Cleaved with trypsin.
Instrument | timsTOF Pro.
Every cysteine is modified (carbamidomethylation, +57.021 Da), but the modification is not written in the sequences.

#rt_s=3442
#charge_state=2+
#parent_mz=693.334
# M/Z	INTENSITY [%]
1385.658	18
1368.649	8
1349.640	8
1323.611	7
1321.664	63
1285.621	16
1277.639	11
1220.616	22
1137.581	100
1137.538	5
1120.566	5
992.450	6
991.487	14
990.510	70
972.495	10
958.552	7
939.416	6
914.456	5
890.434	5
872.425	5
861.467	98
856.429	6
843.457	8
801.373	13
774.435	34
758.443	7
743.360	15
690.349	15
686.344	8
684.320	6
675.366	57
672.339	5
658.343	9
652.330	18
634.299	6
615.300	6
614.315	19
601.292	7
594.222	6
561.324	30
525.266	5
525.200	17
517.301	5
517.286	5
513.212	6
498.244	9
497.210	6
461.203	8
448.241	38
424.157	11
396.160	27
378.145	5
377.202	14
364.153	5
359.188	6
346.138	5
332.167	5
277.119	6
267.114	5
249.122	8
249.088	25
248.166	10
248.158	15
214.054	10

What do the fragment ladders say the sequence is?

Precursor at m/z 693.334 and 2+, hence neutral mass 1384.653 Da.

Reading from the C-terminal end, the y series starts at water plus a proton (19.018):
y2 248.158: +229.140 = a gap consistent with K + T
y3 377.202: +129.044 = E
y4 448.241: +71.039 = A
y5 561.324: +113.083 = L/I
y6 675.366: +114.042 = N
y7 774.435: +99.069 = V
y8 861.467: +87.032 = S
y9 990.510: +129.043 = E
y10 1137.581: +147.071 = F
Interval from the last y ion to the full peptide (MH+): 248.08 = a gap consistent with M(+15.99) + T

Here is the b series, read from the N-terminus and starting from a proton (1.007):
b2 249.088: +248.081 = a gap consistent with M(+15.99) + T
b3 396.160: +147.072 = F
b4 525.200: +129.040 = E

Partial sequence: [gap 248.081]FESVNLAE[gap 229.140]. I and L are not distinguished.

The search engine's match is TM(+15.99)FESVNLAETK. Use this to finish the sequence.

Gap 248.081 -> TM(+15.99) (248.083)
Gap 229.140 -> TK (229.143)
The whole peptide comes to 1384.654 Da, against 1384.653 measured.

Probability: 0.99
Fragment matches: 1137.581 is y10, 861.467 is y8, 990.510 is y9, 675.366 is y6, 448.241 is y4, 774.435 is y7, 561.324 is y5, 396.160 is b3, 249.088 is b2, 1220.616 is y11-CH4SO, 1385.658 is parent, 525.200 is b4, 248.158 is y2, 377.202 is y3, 972.495 is y9-H2O, 658.343 is y6-NH3, 461.203 is b4-CH4SO, 249.122 is internal FE-CO, 843.457 is y8-H2O, 277.119 is internal FE, 359.188 is y3-H2O, 497.210 is a4, 594.222 is b5-H2O, 634.299 is y11-NH3²⁺, 346.138 is internal FES-H2O, 364.153 is internal FES, 378.145 is b3-H2O